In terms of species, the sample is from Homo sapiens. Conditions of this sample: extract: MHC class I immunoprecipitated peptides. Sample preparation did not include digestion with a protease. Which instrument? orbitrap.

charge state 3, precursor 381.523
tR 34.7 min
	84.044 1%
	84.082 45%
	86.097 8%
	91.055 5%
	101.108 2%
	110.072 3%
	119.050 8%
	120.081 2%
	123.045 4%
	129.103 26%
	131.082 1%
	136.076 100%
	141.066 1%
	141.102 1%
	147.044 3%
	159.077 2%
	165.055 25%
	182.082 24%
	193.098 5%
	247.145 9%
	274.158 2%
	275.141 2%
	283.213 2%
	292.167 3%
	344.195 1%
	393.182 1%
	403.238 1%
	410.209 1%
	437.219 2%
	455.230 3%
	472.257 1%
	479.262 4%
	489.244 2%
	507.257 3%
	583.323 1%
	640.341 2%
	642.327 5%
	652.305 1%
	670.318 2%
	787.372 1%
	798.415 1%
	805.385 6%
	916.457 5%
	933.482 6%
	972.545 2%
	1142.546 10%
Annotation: 84.082 is imm(K-NH3), 101.108 is a1, 131.082 is int(GT-CO), 136.076 is imm(Y), 141.066 is int(GT-H2O), 159.077 is int(GT), 182.082 is y1, 274.158 is b2-H2O, 275.141 is b2-NH3, 292.167 is b2, 344.195 is int(KGTG), 437.219 is b3-H2O, 455.230 is b3, 583.323 is b4, 640.341 is b5, 670.318 is y6-H2O, 798.415 is b7, 1142.546 is precursor
Ranked matches:
#1 KYYKGTGYY: 99%
Chemical formula: C56H75N11O15
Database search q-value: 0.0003
Protein match: Glycine receptor subunit beta (GLRB, P48167)
Location: 245-253
Organism: Homo sapiens
Precursor neutral mass: 1141.547 Da
Residues the ladder does not order: K1-Y2, T6-G7